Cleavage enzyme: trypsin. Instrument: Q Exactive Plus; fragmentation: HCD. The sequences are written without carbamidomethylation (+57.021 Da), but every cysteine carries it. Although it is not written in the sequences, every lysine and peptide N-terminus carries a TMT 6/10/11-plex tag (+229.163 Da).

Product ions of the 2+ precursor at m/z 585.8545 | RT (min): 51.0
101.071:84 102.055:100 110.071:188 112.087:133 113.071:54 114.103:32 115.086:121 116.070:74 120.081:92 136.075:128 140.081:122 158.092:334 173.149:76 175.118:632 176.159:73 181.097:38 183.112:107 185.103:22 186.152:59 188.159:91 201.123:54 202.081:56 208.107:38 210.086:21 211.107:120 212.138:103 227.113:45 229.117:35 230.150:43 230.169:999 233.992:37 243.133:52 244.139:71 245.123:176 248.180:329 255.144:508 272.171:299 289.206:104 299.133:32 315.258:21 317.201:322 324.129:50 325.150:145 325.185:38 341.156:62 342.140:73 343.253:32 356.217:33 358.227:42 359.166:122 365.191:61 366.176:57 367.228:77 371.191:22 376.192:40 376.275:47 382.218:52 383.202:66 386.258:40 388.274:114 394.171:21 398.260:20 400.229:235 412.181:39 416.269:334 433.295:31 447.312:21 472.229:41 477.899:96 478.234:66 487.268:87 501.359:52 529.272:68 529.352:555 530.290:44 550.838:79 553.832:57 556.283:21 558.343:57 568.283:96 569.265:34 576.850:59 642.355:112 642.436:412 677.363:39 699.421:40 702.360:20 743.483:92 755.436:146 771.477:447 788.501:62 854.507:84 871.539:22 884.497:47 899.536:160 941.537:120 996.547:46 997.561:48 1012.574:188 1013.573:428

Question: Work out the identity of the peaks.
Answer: 175.118 = y1 | 272.171 = y2 | 400.229 = y3 | 529.272 = y4 | 642.355 = y5 | 755.436 = y6 | 854.507 = y7 | 317.201 = b1 | 416.269 = b2 | 529.352 = b3 | 642.436 = b4 | 771.477 = b5 | 899.536 = b6 | 158.092 = y1-NH3 | 255.144 = y2-NH3 | 382.218 = y3-H2O | 383.202 = y3-NH3 | 398.260 = b2-H2O | 289.206 = a1 | 388.274 = a2 | 501.359 = a3 | 743.483 = a5 | 871.539 = a6 | 576.850 = prec-H2O(2+) | 243.133 = internal LE | 356.217 = internal LLE | 371.191 = internal LEQ | 101.071 = imm. Q | 102.055 = imm. E | 112.087 = imm. R-NH3 | 230.169 = cleaved tag

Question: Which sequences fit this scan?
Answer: SVLLEQPR, 0.99

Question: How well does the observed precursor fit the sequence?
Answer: The theoretical m/z is 585.8558, which gives an error of -2.3 ppm.

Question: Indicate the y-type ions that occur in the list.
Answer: y1, y2, y3, y4, y5, y6 and y7.

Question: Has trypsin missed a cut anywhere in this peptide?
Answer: None were missed.

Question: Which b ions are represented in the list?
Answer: b1, b2, b3, b4, b5 and b6.